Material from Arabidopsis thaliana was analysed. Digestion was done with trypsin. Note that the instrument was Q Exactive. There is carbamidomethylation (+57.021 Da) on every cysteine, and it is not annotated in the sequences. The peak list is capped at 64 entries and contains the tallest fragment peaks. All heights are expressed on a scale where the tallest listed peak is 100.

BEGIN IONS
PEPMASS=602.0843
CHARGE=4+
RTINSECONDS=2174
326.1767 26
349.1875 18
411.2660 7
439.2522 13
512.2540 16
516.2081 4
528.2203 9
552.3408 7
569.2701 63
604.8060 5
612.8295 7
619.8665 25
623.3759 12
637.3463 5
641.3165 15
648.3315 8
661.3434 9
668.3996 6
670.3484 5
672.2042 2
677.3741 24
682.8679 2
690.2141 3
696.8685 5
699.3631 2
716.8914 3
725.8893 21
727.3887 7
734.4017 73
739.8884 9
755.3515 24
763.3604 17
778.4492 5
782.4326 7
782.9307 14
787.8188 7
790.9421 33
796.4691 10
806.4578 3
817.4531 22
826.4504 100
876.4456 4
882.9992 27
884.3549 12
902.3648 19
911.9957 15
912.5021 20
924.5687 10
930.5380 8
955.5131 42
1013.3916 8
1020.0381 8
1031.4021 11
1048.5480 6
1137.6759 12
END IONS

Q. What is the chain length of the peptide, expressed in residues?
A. It contains 23 residues.

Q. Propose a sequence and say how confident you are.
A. DSPLDIIAINDTGGVKQASHLLK, 99%

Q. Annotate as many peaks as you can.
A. 439.25 int PLDI, 528.22 b5+, 552.34 int PLDII, 619.87 y12++, 623.38 int PLDIIA, 641.32 b6+, 668.40 y6+, 677.37 y13++, 725.89 y14-NH3++, 734.40 y14++, 778.45 y7-H2O+, 782.43 y15-NH3++, 790.94 y15++, 796.47 y7+, 817.45 y16-H2O++, 826.45 y16++, 883.00 y17++, 924.57 y8+, 930.54 y18-H2O++, 1137.68 y11+

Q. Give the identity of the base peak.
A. m/z 826.4504 is labelled y16++, which refers to the last 16 residues (AINDTGGVKQASHLLK), charge 2+.

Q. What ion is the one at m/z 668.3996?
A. It is y6+ at m/z 668.3996: the last 6 residues (ASHLLK), charge 1+.

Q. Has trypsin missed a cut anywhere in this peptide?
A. Missed sites: 1, after K16.